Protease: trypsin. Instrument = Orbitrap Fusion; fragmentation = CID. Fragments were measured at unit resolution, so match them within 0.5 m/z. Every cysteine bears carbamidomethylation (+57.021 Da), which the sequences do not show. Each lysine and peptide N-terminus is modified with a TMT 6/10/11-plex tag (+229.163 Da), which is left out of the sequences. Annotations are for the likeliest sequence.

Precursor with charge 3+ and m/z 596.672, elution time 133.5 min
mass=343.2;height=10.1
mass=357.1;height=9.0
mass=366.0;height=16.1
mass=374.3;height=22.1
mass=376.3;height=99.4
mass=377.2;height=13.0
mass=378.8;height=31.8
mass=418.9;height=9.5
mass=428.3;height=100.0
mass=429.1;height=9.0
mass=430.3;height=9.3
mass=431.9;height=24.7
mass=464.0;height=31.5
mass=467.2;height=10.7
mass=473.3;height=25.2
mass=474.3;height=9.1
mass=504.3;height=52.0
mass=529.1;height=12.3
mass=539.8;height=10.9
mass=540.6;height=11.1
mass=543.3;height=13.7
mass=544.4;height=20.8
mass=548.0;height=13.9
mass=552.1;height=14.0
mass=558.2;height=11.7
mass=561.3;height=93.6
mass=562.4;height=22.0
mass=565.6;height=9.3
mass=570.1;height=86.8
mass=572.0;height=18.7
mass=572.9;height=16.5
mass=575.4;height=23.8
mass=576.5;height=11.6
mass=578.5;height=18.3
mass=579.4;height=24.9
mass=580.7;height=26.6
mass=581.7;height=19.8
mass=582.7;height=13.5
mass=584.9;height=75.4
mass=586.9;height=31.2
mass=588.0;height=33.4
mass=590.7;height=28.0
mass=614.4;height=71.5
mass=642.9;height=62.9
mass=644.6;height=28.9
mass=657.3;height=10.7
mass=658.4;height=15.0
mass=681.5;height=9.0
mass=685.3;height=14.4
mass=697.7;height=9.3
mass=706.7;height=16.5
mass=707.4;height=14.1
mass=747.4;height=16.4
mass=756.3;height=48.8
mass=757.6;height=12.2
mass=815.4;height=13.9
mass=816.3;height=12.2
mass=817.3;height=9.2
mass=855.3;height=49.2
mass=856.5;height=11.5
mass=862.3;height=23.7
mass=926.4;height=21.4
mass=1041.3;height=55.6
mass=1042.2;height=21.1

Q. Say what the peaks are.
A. 376.3 (y1+ +K), 504.3 (y2+ +Q), 561.3 (y3+ +G), 747.4 (y4+ +W), 862.3 (y5+ +D), 431.9 (y5++), 467.2 (y6++ +A), 685.3 (b4+), 756.3 (b5+ +A), 855.3 (b6+ +V), 428.3 (b6++), 926.4 (b7+ +A), 464.0 (b7++), 614.4 (b9++ +DW), 642.9 (b10++ +G), 543.3 (y3-H2O+ or y8-H2O++), 590.7 (precursor-H2O+++), 377.2 (y1+ M+1), 562.4 (y3+ M+1), 856.5 (b6+ M+1)

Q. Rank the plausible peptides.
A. NDILAVADWGQK - near certain

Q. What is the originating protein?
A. Intraflagellar transport protein 122 homolog (IFT122, Q9HBG6), residues 251 to 262.

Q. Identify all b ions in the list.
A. b4, b5, b6, b7, b9 and b10.

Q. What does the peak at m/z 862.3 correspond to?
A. The peak at m/z 862.3 is assigned to y5+, which represents the last 5 residues (DWGQK), charge 1+.